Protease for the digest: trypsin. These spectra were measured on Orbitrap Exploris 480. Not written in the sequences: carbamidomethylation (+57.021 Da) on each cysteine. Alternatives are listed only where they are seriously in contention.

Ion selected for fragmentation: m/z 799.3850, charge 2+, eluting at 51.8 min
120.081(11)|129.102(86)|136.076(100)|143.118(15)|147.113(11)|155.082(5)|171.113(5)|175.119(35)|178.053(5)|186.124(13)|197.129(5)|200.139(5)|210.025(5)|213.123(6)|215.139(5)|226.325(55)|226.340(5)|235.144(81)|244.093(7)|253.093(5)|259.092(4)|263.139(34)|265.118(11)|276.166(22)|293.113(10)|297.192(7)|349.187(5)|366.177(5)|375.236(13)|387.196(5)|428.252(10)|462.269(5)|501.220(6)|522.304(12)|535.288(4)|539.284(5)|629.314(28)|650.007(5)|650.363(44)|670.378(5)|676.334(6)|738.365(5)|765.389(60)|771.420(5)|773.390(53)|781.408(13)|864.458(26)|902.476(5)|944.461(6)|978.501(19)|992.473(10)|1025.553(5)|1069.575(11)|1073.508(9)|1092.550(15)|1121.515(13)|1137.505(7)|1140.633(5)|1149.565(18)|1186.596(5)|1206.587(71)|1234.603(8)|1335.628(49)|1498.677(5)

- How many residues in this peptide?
  Residue count: 14.

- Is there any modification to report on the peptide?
  None.

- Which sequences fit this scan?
  VYEGGNNVDQFVTR 0.99

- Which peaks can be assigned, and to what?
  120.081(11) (imm(F))|129.102(86) (unknown)|136.076(100) (imm(Y))|143.118(15) (unknown)|147.113(11) (unknown)|155.082(5) (unknown)|171.113(5) (unknown)|175.119(35) (y1)|178.053(5) (unknown)|186.124(13) (unknown)|197.129(5) (unknown)|200.139(5) (unknown)|210.025(5) (unknown)|213.123(6) (unknown)|215.139(5) (unknown)|226.325(55) (unknown)|226.340(5) (unknown)|235.144(81) (a2)|244.093(7) (internal DQ)|253.093(5) (unknown)|259.092(4) (unknown)|263.139(34) (b2)|265.118(11) (internal YE-28)|276.166(22) (y2)|293.113(10) (internal YE)|297.192(7) (unknown)|349.187(5) (unknown)|366.177(5) (unknown)|375.236(13) (y3)|387.196(5) (unknown)|428.252(10) (unknown)|462.269(5) (unknown)|501.220(6) (unknown)|522.304(12) (y4)|535.288(4) (unknown)|539.284(5) (unknown)|629.314(28) (unknown)|650.007(5) (unknown)|650.363(44) (y5)|670.378(5) (unknown)|676.334(6) (unknown)|738.365(5) (unknown)|765.389(60) (y6)|771.420(5) (unknown)|773.390(53) (unknown)|781.408(13) (unknown)|864.458(26) (y7)|902.476(5) (unknown)|944.461(6) (unknown)|978.501(19) (y8)|992.473(10) (unknown)|1025.553(5) (unknown)|1069.575(11) (unknown)|1073.508(9) (unknown)|1092.550(15) (y9)|1121.515(13) (unknown)|1137.505(7) (unknown)|1140.633(5) (unknown)|1149.565(18) (y10)|1186.596(5) (unknown)|1206.587(71) (y11)|1234.603(8) (unknown)|1335.628(49) (y12)|1498.677(5) (unknown)

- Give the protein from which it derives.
  N-terminal EF-hand calcium-binding protein 2 (Necab2, F1LQY6), residues 157 to 170.

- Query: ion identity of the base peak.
  m/z 136.076 is due to imm(Y), that is, the immonium ion of tyrosine.

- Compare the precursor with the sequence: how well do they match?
  theoretical_mz=799.3839; error=+1.4 ppm.